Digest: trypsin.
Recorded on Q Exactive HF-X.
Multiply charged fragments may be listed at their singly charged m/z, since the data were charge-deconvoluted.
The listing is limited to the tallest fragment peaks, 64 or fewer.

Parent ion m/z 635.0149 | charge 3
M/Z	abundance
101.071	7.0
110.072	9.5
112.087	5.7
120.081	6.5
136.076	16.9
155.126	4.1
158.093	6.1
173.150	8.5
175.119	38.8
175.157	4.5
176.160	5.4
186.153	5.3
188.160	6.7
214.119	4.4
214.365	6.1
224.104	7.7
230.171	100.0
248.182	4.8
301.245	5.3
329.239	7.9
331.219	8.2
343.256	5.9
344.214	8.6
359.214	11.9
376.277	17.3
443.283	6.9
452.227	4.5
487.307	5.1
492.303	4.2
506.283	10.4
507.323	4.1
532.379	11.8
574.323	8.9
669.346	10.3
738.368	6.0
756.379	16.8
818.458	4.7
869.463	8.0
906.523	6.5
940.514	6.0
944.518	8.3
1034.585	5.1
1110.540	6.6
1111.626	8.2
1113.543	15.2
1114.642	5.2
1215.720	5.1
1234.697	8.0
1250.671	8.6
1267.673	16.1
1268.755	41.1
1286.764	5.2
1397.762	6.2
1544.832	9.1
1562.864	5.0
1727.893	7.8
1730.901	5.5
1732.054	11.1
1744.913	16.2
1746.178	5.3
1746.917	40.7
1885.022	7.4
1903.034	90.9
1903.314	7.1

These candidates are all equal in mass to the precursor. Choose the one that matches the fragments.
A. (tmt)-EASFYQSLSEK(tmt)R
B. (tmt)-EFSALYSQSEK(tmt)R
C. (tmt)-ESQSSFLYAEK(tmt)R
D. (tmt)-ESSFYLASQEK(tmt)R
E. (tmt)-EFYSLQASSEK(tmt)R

(tmt)-EFYSLQASSEK(tmt)R, option E. The matched b and y ions number 5 for A, 8 for B, 5 for C, 5 for D and 12 for E.

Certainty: confident
Annotation: y1 175.119, y2 532.379, y6 906.523, y7 1034.585, y9 1234.697, y10 1397.762, y11 1544.832, b1 359.214, b2 506.283, b3 669.346, b4 756.379, b5 869.463, y1-NH3 158.093, y5-NH3 818.458, b4-H2O 738.368, precursor 1903.034, immonium Q 101.071, immonium R-NH3 112.087, immonium F 120.081, immonium Y 136.076, tag ion 230.171